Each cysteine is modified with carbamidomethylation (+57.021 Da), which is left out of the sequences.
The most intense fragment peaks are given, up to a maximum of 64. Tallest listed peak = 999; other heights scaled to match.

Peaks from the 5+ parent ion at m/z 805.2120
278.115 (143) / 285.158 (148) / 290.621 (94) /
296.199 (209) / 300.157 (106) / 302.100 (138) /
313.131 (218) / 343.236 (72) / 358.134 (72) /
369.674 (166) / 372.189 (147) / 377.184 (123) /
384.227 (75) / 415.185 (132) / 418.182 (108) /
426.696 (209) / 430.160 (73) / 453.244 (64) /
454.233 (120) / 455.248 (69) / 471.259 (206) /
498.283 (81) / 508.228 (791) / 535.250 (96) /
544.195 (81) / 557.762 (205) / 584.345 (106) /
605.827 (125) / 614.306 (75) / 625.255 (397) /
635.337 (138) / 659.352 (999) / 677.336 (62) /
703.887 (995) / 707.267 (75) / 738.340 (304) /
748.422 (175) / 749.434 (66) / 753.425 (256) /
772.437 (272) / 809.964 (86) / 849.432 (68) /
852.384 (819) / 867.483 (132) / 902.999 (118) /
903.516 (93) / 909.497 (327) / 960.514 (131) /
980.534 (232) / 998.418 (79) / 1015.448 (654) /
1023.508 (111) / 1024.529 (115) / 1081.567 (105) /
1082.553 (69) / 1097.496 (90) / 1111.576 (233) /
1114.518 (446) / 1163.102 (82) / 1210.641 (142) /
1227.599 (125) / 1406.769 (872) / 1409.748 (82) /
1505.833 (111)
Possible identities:
* HVCNNLNYVISGINVYNQDADIVPVVMAHLPAGTSAR 99%
Mods: only the fixed ones
Explained intensity: 86%
Protein: Egg-specific protein (693022, Q17219)
Protein positions: 413-449
Protein's organism: Bombyx mori
Neutral mass: 4021.024 Da
Ions assigned: 659.352: y7, 772.437: y8, 909.497: y9, 455.248: y9^2, 980.534: y10, 1111.576: y11, 1210.641: y12, 605.827: y12^2, 1406.769: y14, 703.887: y14^2, 1505.833: y15, 753.425: y15^2, 809.964: y16^2, 867.483: y17^2, 902.999: y18^2, 960.514: y19^2, 1081.567: y21^2, 1163.102: y22^2, 625.255: b5, 313.131: b5^2, 738.340: b6, 369.674: b6^2, 852.384: b7, 426.696: b7^2, 1015.448: b8, 508.228: b8^2, 1114.518: b9, 557.762: b9^2, 1227.599: b10, 614.306: b10^2, 849.432: b15^2, 418.182: b7-NH3^2, 998.418: b8-NH3, 1097.496: b9-NH3, 278.115: internal-NY, 285.158: internal-GIN, 296.199: internal-VPV, 300.157: internal-ADI, 302.100: internal-DAD, 372.189: internal-SGIN, 377.184: internal-NYV, 384.227: internal-GINV, 415.185: internal-DADI, 430.160: internal-QDAD, 635.337: internal-PVVMAH

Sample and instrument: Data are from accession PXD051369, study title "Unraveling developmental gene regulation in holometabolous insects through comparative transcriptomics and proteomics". The sample derives from Bombyx mori. Conditions of this sample: material: whole animal; time: egg, freshly laid (white); stage: egg. The protein sample was treated with trypsin for digestion. Acquisition: HCD on Orbitrap Exploris 480.